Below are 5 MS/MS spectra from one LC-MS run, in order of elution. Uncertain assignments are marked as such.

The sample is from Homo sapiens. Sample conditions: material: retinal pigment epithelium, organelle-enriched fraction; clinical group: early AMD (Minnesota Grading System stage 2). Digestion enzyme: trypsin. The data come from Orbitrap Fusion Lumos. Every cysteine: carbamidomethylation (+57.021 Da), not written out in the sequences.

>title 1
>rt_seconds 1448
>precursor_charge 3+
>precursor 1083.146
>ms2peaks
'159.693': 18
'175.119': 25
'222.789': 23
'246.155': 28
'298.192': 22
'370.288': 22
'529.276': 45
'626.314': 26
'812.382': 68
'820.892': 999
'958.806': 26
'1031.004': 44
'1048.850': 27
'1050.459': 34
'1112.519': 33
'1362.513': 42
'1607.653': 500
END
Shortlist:
  QEPTSESSMEDSPTTERLNFDRFDICR | 45%
  CLDSM[+15.9949]CCFPEGEAACASVGRMLERVIGR | 20%
The evidence is split between these peptides.
Peaks accounted for for the leading candidate: y12^2+ 820.892 | b15 1607.653 | y12-NH3^2+ 812.382 | y1 175.119

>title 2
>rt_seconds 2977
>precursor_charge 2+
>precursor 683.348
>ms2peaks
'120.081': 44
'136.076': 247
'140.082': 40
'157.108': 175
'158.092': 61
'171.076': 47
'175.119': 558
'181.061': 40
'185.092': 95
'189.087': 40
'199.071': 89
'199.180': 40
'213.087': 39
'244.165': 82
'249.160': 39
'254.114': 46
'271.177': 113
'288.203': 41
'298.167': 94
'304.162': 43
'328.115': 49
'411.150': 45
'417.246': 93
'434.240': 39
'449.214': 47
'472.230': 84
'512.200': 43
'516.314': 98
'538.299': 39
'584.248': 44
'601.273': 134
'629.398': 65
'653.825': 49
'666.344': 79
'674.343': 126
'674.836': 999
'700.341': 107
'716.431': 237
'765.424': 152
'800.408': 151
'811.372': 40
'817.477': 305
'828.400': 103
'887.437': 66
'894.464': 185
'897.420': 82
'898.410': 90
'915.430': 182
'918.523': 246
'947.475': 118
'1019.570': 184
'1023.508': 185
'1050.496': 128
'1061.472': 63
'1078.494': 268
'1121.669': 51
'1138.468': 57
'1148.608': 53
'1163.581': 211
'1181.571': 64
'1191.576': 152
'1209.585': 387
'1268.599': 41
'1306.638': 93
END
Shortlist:
  RWEEVQSYIR | 99%
Peaks accounted for: p-NH3^2+ 674.836 | y1 175.119 | y9 1209.585 | b8 1078.494 | Imm-Y 136.076 | a9 1163.581 | y8 1023.508 | y7 894.464 | b7 915.430 | y1-H2O 157.108 | y6 765.424 | b9 1191.576 | a6 800.408 | b4 601.273 | a8 1050.496 | p-H2O^2+ 674.343 | y2-NH3 271.177 | b5 700.341 | b6 828.400 | b7-NH3 898.410 | b3 472.230 | b7-H2O 897.420 | a7 887.437 | b8-NH3 1061.472 | y1-NH3 158.092 | b7-H2O^2+ 449.214 | b4-NH3 584.248 | y2 288.203 | b6-NH3 811.372 | y4 538.299 | y3-NH3 434.240

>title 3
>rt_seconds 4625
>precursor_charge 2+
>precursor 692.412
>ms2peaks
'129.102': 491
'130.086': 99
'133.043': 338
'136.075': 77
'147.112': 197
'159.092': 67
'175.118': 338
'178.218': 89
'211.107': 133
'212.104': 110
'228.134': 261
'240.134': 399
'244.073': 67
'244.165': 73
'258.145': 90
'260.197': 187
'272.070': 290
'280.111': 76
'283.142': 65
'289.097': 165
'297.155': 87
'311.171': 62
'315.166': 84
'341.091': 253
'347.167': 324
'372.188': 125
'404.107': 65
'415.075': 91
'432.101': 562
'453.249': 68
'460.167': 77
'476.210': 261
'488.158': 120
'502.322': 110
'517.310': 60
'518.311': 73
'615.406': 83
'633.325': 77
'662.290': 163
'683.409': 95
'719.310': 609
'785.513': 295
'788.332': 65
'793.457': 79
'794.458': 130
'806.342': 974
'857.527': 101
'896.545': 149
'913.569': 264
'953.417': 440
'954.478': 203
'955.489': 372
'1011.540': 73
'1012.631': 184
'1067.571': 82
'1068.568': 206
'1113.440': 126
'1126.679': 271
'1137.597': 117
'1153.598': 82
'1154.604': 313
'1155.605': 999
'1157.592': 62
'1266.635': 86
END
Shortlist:
  EKNVQGIIEILK | 99%
Peaks accounted for: y1-H2O 129.102 | b2-H2O 240.134 | y7 785.513 | y10 1126.679 | y8 913.569 | y1 147.112 | y2 260.197 | y9 1012.631 | y8-NH3 896.545 | b3 372.188 | y4 502.322 | y1-NH3 130.086 | p-H2O^2+ 683.409 | b2 258.145 | y5 615.406 | b9 1011.540 | b4-H2O 453.249
Probably mixed in: VQSLCYLQLTR, charge 2, m/z 690.87; its peaks: y1 175.118 | b2 228.134 | b3 315.166 | y4 517.310 | y6 793.457 | y9 1153.598

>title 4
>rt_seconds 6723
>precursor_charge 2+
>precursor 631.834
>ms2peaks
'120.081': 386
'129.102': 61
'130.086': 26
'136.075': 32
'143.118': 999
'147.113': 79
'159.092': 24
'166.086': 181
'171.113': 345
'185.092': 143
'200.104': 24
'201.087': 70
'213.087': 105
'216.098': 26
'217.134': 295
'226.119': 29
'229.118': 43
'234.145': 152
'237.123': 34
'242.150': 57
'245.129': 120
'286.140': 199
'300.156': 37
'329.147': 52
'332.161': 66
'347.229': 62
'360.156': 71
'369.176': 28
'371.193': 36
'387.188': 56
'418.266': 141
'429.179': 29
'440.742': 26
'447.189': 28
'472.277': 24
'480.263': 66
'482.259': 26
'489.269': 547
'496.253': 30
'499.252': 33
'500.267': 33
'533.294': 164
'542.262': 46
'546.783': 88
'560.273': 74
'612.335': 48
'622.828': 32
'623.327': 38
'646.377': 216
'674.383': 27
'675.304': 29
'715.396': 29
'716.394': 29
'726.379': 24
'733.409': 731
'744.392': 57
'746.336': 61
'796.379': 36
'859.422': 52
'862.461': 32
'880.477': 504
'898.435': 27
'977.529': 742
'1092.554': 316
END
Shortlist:
  GIDPFSLDALSK | 99%
Peaks accounted for: a2 143.118 | y9 977.529 | y7 733.409 | y9^2+ 489.269 | y8 880.477 | Imm-F 120.081 | b2 171.113 | y10 1092.554 | internal PF-CO 217.134 | y6 646.377 | b3 286.140 | y5 533.294 | y2 234.145 | internal DP-CO 185.092 | y4 418.266 | internal PF 245.129 | internal DP 213.087 | y10^2+ 546.783 | y1 147.113 | internal PFSLD 560.273 | internal DPF 360.156 | y9-H2O^2+ 480.263 | internal PFS 332.161 | y3 347.229 | y1-H2O 129.102 | internal SLDA 387.188 | internal ID 229.118 | p-NH3^2+ 623.327 | internal LDA 300.156 | y8-H2O 862.461 | p-H2O^2+ 622.828 | y7-H2O 715.396 | internal DPFS 447.189 | b9-H2O 898.435 | y1-NH3 130.086 | y8^2+ 440.742
Probably mixed in: AVAEQLFGPQAQAENTAF, charge 3, m/z 631.31; its peaks: y1 166.086 | y2 237.123 | b3 242.150 | b4 371.193 | b5 499.252 | b6 612.335

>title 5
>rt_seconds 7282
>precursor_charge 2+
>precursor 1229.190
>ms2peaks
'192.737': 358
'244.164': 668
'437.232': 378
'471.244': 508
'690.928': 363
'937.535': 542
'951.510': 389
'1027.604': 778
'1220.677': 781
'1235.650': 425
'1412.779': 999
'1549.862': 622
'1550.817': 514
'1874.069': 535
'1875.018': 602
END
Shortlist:
  EVIELPVKHPELFEALGIAQPK | 90%
Peaks accounted for: y13 1412.779 | p-NH3^2+ 1220.677 | b9-H2O 1027.604 | y2 244.164 | y14 1549.862 | y17^2+ 937.535 | y17 1874.069 | b4 471.244 | b17^2+ 951.510